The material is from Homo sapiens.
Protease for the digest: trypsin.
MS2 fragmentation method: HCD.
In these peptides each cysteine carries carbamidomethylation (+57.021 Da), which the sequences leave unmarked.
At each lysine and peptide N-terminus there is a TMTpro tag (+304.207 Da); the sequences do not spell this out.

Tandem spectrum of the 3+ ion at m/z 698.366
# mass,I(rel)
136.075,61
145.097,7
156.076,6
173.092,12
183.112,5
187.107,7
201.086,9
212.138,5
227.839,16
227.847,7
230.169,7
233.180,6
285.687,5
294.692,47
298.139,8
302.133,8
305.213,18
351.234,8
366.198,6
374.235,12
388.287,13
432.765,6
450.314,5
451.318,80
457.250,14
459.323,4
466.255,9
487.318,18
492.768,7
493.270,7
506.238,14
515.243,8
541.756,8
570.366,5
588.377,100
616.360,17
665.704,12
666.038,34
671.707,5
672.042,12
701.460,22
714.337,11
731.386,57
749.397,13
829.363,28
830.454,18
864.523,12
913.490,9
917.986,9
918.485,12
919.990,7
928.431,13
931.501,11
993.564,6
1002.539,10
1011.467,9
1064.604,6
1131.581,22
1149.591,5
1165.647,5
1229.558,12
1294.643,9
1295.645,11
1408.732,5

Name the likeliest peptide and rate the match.
S[+79.9663]LEDVTAEYIHK, firm

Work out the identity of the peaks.
451.32: y1+ +K
588.38: y2+ +H
294.69: y2++
701.46: y3+ +I
351.23: y3++
864.52: y4+ +Y
432.77: y4++
993.56: y5+ +E
1064.60: y6+ +A
1165.65: y7+ +T
714.34: b3+ +S[+79.9663]LE
829.36: b4+ +D
928.43: b5+ +V
1229.56: b8+ +TAE
570.37: y2-H2O+
487.32: b2-H3PO4+
616.36: b3-H3PO4+
731.39: b4-H3PO4+
830.45: b5-H3PO4+
931.50: b6-H3PO4+
1011.47: b6-H2O+
1002.54: b7-H3PO4+
1131.58: b8-H3PO4+
1294.64: b9-H3PO4+
665.70: precursor-H3PO4+++
145.10: int(TA-CO)
173.09: int(TA)
201.09: int(AE)
302.13: int(TAE)
136.08: immonium Y
305.21: tag ion
1295.65: b9-H3PO4+ M+1

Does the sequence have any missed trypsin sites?
Missed sites: 0.

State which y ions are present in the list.
y1, y2, y3, y4, y5, y6 and y7.

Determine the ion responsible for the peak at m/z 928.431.
Peak m/z 928.431 -> b5+: the first 5 residues (SLEDV), charge 1+.

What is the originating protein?
Ankycorbin (RAI14, Q9P0K7), residues 667 to 678.